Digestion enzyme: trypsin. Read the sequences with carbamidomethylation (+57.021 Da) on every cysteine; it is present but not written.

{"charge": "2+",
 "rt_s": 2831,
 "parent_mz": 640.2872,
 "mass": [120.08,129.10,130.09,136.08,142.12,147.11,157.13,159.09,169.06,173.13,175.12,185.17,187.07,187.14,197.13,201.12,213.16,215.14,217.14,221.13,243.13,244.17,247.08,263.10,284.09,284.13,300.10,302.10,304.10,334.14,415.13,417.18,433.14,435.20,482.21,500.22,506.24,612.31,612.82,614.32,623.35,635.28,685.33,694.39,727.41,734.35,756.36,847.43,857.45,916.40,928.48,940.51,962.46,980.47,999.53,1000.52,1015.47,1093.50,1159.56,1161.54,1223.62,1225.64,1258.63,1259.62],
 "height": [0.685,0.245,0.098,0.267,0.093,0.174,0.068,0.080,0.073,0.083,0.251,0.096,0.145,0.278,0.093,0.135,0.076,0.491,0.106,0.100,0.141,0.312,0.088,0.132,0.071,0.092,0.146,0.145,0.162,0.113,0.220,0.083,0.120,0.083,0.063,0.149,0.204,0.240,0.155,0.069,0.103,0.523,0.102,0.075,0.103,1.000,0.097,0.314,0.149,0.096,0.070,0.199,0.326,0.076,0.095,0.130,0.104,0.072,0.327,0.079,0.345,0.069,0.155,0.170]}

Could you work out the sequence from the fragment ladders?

The precursor, m/z 640.2872 with charge state 2+, has neutral mass 1278.560 Da.

y series, reading in from the C-terminus, initial value water plus a proton (19.018):
y1 175.12: +156.10 = R
y3 435.20: +260.08 = a gap (could be E + M, in either order)
y4 506.24: +71.04 = A
y5 635.28: +129.04 = E
y6 734.35: +99.07 = V
y7 847.43: +113.08 = L/I
y8 962.46: +115.03 = a mass that would fit D
y9 1093.50: +131.04 = M
Taking the last y ion from MH+ leaves 186.07 = a gap (could be W, or A + D, or E + G, in either order)

Starting from a proton (1.007), the b series reads from the N-terminus:
b? 187.07: +186.06 = a gap (could be W, or A + D, or E + G, in either order)
b? 433.14: +246.07 = a gap (could be D + M, in either order)

From these steps alone: [gap 186.06]M[gap 115.03]LVEA[gap 260.08]R. Any L could be I.

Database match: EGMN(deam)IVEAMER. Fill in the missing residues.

The gap of 186.06 is EG, calculated 186.064.
The gap of 115.03 is N(deam), calculated 115.027.
The gap of 260.08 is ME, calculated 260.083.
Whole peptide: calculated 1278.558 Da, measured 1278.560.

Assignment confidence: 99%
Peak annotations: {"169.06": "b2-H2O", "175.12": "y1", "187.07": "b2", "300.10": "b3-H2O", "304.10": "internal GMN(deam)", "415.13": "b4-H2O", "417.18": "internal GMN(deam)I", "433.14": "b4", "435.20": "y3", "506.24": "y4", "635.28": "y5", "734.35": "y6", "847.43": "y7", "962.46": "y8", "1093.50": "y9"}